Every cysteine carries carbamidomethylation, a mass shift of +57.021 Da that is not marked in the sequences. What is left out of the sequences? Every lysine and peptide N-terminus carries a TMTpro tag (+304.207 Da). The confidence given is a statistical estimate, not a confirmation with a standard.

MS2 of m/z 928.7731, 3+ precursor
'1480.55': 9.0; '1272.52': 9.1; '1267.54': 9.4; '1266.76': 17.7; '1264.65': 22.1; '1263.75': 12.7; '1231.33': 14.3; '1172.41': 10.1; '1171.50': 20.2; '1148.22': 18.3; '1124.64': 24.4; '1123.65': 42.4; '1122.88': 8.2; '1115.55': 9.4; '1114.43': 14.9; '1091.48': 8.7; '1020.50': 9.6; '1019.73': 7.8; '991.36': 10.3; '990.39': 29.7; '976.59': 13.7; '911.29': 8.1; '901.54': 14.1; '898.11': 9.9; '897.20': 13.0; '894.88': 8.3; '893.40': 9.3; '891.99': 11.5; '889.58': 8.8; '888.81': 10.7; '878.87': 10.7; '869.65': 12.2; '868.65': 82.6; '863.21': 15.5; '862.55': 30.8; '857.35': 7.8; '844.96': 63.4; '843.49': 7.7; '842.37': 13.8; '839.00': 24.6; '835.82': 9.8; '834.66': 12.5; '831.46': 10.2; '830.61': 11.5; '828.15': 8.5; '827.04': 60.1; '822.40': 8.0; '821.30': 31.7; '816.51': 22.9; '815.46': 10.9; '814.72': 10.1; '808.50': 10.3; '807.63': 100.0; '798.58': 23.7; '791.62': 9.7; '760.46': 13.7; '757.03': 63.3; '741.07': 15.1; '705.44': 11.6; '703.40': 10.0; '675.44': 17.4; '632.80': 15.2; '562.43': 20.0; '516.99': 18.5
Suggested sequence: SPLTICFPEYTGPNTYEDAAAY - highly likely, 90%
Mods: only the fixed ones | Precursor error: +0.5 ppm | Bonds covered: 9 of 21 | From protein: Guanine nucleotide-binding protein G(o) subunit alpha (GNAO1, P09471) | Residues: 282-303 | Precursor neutral mass: 2783.297 Da | Termini: one end was not made by the enzyme | Residues whose order the peaks leave open: S1-T4, P8-Y10, P13-A19, A21-Y22
Fragment matches: 807.63 b11^2; 757.03 b10^2; 827.04 b12-H2O^2; 1123.65 b7; 1124.64 b7 13C; 798.58 b5-H2O or b11-H2O^2; 816.51 b5; 1171.50 y11; 1266.76 b20^2; 675.44 a4 or b9^2; 1114.43 y10; 1231.33 b19^2; 976.59 b6; 1172.41 y11 13C; 703.40 b4; 1115.55 y10 13C; 1272.52 y12

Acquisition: Sampled organism(s): Homo sapiens. Proteolysis: trypsin. Acquisition details: instrument Orbitrap Eclipse, fragmentation CID. Fragment m/z values are accurate only to about 0.5.